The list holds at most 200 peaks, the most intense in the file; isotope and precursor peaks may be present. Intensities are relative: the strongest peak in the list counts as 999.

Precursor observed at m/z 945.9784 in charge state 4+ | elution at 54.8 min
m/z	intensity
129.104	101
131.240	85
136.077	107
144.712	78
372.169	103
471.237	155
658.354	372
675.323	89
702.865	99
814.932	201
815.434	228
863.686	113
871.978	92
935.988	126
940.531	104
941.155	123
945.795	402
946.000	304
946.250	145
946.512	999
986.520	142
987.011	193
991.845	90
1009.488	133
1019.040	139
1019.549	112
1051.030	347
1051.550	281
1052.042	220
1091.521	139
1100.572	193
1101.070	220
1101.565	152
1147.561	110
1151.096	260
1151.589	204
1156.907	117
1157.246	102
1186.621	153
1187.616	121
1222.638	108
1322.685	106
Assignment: VDVPAAWAGAAEEAAATVETELPAFIRDVHNKM[Oxidation]ER, 0.60
Observed mass: 3779.884 Da
Interpreted peaks: 1051.030 [y_17(2+)], 1151.096 [y_19(2+)], 815.434 [y_13(2+)+i], 1101.070 [y_18(2+)+i], 1151.589 [y_19(2+)+i], 814.932 [y_13(2+)], 1100.572 [y_18(2+)], 1186.621 [y_20(2+)], 1101.565 [y_18(2+)+2i], 986.520 [y_16(2+)], 1019.040 [y_17-CH4SO(2+)], 935.988 [y_15(2+)], 1019.549 [y_17-CH4SO(2+)+i], 675.323 [y_5-H2O]

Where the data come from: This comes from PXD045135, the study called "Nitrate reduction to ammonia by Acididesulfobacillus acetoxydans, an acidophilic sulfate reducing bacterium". The sample was prepared from Acididesulfobacillus acetoxydans. Digest: trypsin. Acquisition: HCD on Orbitrap Exploris 480.